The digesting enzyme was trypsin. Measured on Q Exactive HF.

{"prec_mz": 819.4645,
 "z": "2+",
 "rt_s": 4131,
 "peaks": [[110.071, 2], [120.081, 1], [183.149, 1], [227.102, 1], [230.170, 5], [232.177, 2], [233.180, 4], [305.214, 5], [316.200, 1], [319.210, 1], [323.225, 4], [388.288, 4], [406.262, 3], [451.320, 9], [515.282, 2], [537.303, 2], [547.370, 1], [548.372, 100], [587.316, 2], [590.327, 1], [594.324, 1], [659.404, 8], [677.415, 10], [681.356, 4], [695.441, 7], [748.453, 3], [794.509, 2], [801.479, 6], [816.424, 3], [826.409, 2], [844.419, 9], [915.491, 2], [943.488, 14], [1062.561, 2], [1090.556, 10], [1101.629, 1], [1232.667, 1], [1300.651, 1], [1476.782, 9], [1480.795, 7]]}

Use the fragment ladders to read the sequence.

Charge 2+ and m/z 819.4645 put the neutral mass of the precursor at 1636.914 Da.

Here is the y series, read from the C-terminus and starting from water plus a proton (19.018):
y1 451.320: +432.302 = K(+304.21)
y2 548.372: +97.052 = P
y3 695.441: +147.069 = F
y4 794.509: +99.068 = V
y? 1101.629: +307.120 = unidentified residues
y? 1232.667: +131.038 = M
The gap from the last y ion to the whole peptide (MH+) is 405.25, which corresponds to T with the terminal +304.21

b ladder, read from the N-terminal end, beginning with a proton (1.007):
b1 406.262: +405.255 = T with the terminal +304.21
b2 537.303: +131.041 = M
b3 594.324: +57.021 = G
b4 681.356: +87.032 = S
b5 844.419: +163.063 = Y
b6 943.488: +99.069 = V
b7 1090.556: +147.068 = F
Spacing between the final b ion and MH+ minus water: 529.36 = a gap consistent with K(+304.21) + P

The peptide in the match is (+304.21)-TMGSYVFPK(+304.21), at 1636.914 Da by calculation.

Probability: 99%
Fragment annotation: 451.320 (y1 +K(+304.21)) | 548.372 (y2 +P) | 695.441 (y3 +F) | 794.509 (y4 +V) | 1101.629 (y7 +GSY) | 1232.667 (y8 +M) | 406.262 (b1 +(+304.21)-T) | 537.303 (b2 +M) | 594.324 (b3 +G) | 681.356 (b4 +S) | 844.419 (b5 +Y) | 943.488 (b6 +V) | 1090.556 (b7 +F) | 826.409 (b5-H2O) | 816.424 (a5) | 915.491 (a6) | 1062.561 (a7) | 120.081 (imm. F) | 305.214 (intact tag)